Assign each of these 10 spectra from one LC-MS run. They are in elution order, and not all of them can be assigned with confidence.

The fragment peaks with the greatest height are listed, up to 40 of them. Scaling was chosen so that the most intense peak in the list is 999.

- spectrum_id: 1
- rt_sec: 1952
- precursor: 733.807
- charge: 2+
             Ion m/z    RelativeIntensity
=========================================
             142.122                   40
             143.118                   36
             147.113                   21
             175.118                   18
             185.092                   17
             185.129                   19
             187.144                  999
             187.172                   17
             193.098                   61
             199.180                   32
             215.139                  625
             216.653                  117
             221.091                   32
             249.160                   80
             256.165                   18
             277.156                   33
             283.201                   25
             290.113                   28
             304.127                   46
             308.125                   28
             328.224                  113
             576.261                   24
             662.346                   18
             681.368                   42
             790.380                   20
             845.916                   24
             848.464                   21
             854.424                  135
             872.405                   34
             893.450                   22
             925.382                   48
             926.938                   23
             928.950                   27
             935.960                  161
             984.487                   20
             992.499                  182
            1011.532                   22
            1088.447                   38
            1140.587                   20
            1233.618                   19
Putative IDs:
  GYSAYDFSGQEDK (good, 90%)
Explained intensity: 8%; Neutral mass: 1465.599 Da
Ions assigned: 147.113 = y1; 576.261 = y5; 925.382 = y8; 1088.447 = y9; 221.091 = b2; 308.125 = b3; 290.113 = b3-18; 193.098 = a2

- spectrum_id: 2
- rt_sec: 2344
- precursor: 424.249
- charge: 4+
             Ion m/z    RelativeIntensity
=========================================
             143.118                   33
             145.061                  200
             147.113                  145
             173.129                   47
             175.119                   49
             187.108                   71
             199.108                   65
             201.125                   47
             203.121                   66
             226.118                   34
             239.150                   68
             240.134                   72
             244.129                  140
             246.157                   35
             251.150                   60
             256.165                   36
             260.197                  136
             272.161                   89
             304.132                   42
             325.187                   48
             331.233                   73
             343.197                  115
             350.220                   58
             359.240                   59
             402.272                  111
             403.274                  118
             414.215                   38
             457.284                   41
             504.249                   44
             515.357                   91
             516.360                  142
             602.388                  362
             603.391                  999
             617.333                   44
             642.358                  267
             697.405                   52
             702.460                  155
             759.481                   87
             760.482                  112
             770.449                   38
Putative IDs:
  VLHYLAVQKPADLAR (good, 90%)
Explained intensity: 12%; Neutral mass: 1692.967 Da
Ions assigned: 175.119 = y1; 246.157 = y2; 359.240 = y3; 642.358 = y6; 770.449 = y7; 350.220 = b3; 697.405 = b6
Probably co-isolated: SGVSLAALK, charge 2, m/z 423.26; its peaks: 145.061 = b2; 147.113 = y1; 244.129 = b3; 260.197 = y2; 331.233 = y3; 402.272 = y4; 515.357 = y5; 602.388 = y6

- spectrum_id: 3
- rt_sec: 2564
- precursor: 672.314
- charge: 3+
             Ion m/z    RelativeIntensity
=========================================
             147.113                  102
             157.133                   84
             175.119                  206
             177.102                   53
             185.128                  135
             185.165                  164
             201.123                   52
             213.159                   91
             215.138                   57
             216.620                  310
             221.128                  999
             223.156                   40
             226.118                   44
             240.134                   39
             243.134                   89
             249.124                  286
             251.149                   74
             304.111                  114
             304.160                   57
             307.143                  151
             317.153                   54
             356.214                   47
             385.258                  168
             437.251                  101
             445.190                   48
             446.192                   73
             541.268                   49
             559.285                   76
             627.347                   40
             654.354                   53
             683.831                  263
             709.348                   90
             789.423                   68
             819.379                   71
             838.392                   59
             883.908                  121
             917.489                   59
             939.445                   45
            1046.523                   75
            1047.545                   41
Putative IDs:
  TFEGVDPQNTSMRDVYR (good, 90%)
Explained intensity: 43%; Neutral mass: 2013.920 Da
Ions assigned: 175.119 = y1; 437.251 = y3; 683.831 = y11(2+); 883.908 = y15(2+); 249.124 = b2; 221.128 = a2; 226.118 = int(PQ)

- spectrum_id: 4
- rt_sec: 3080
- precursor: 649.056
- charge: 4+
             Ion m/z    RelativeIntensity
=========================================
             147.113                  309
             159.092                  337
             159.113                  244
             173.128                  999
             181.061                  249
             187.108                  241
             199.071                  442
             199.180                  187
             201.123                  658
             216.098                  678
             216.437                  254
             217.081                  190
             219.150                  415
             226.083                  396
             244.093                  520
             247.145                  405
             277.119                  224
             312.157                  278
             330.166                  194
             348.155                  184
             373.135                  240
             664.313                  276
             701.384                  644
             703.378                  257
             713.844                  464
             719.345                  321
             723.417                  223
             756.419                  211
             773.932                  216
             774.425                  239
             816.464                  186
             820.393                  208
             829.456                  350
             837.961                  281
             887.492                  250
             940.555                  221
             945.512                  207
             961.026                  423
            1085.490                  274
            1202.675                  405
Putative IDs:
  VSYDLGSGMASVVSNQNHNDGKWK (tentative, 60%)
Neutral mass: 2592.195 Da
Ions assigned: 147.113 = y1; 664.313 = y11(2+); 713.844 = y12(2+); 187.108 = b2; 159.113 = a2; 159.092 = Imm-W

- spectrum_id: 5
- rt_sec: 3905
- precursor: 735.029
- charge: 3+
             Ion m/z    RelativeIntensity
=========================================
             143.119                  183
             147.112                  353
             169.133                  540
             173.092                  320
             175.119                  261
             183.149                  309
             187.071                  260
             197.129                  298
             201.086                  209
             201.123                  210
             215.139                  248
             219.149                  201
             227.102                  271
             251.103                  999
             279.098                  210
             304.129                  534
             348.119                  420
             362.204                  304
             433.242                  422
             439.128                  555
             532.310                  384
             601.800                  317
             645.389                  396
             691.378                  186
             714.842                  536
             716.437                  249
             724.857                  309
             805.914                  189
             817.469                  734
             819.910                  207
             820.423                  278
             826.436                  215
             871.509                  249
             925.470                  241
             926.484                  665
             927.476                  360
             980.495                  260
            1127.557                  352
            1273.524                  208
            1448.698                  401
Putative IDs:
  DYC[+57.0215]LGPTHEEAITALVASQK (firm, 99%)
Explained intensity: 39%; Neutral mass: 2202.065 Da
Ions assigned: 147.112 = y1; 362.204 = y3; 433.242 = y4; 532.310 = y5; 645.389 = y6; 716.437 = y7; 817.469 = y8; 826.436 = y16(2+); 279.098 = b2; 439.128 = b3; 1273.524 = b11; 173.092 = y3-17(2+); 251.103 = a2

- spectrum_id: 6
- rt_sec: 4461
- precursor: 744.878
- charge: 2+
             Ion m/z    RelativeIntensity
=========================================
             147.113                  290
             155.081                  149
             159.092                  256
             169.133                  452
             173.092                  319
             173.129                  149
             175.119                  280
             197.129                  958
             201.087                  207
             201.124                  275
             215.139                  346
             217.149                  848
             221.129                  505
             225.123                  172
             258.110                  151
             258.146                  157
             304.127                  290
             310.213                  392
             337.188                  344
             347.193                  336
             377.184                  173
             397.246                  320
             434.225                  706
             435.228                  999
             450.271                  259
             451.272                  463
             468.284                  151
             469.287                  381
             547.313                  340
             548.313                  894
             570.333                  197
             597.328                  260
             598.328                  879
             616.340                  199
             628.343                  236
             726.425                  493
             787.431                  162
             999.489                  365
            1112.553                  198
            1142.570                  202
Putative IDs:
  TFQINSEYFALR (good, 90%)
Explained intensity: 15%; Neutral mass: 1487.741 Da
Ions assigned: 175.119 = y1; 999.489 = y8; 1112.553 = y9; 377.184 = b3; 434.225 = y7-18(2+); 221.129 = a2

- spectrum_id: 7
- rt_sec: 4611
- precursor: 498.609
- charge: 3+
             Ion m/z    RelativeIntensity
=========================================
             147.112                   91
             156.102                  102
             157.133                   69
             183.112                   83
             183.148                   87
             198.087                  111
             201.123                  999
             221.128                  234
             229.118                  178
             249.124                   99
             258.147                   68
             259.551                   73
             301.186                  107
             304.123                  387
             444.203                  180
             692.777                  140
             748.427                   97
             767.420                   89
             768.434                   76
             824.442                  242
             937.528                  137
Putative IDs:
  DIASGLIGPLIHC[+57.0215]K (good, 90%)
Explained intensity: 53%; Neutral mass: 1492.805 Da
Ions assigned: 147.112 = y1; 767.420 = y6; 229.118 = b2; 444.203 = b5; 824.442 = b9; 937.528 = b10; 201.123 = a2

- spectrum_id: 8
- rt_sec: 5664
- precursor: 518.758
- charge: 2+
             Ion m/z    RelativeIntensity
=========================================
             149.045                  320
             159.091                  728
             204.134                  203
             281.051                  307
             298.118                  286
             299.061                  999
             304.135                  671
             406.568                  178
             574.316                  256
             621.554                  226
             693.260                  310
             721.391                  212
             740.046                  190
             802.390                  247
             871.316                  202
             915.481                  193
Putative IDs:
  [+42.0106]-SWFADLAGK (good, 90%)
Explained intensity: 30%; Neutral mass: 1035.501 Da
Ions assigned: 204.134 = y2; 574.316 = y6; 721.391 = y7; 298.118 = b2-18; 159.091 = Imm-W

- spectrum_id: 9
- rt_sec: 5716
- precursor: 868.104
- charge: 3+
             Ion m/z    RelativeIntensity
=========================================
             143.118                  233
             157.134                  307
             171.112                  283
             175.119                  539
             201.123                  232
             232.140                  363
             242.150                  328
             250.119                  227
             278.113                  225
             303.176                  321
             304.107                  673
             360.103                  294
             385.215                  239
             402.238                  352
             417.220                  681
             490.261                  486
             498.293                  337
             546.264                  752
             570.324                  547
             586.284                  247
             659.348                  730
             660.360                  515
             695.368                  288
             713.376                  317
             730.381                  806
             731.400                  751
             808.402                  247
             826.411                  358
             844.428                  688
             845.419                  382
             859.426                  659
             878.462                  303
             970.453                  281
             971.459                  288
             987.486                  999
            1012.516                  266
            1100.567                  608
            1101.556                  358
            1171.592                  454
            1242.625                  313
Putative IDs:
  LGGAGPATLSIDEDIGEQFAAVSIDR (tentative, 60%)
Neutral mass: 2601.290 Da
Ions assigned: 175.119 = y1; 490.261 = y4; 660.360 = y6; 731.400 = y7; 878.462 = y8; 171.112 = b2; 385.215 = y3-18; 143.118 = a2

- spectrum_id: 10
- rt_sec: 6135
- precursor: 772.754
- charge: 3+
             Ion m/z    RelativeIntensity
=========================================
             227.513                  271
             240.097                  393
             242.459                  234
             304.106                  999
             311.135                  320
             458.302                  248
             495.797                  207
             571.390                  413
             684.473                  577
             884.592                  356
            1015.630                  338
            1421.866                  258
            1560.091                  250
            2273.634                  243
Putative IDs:
  EQAQQTHHEVLMSLILGLLR (good, 90%)
Explained intensity: 52%; Neutral mass: 2315.240 Da
Ions assigned: 458.302 = y4; 571.390 = y5; 684.473 = y6; 884.592 = y8; 1015.630 = y9; 240.097 = b2-18; 311.135 = b3-18

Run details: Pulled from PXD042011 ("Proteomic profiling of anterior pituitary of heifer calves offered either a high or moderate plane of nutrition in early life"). Sampled organism(s): Bos taurus. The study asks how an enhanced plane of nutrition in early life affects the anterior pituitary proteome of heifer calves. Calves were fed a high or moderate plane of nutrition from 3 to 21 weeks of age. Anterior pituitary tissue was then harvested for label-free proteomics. Sample details: material: anterior pituitary; time: 21 weeks of age. Digestion of the proteins employed trypsin. MS instrument: Q Exactive HF | fragmentation: HCD.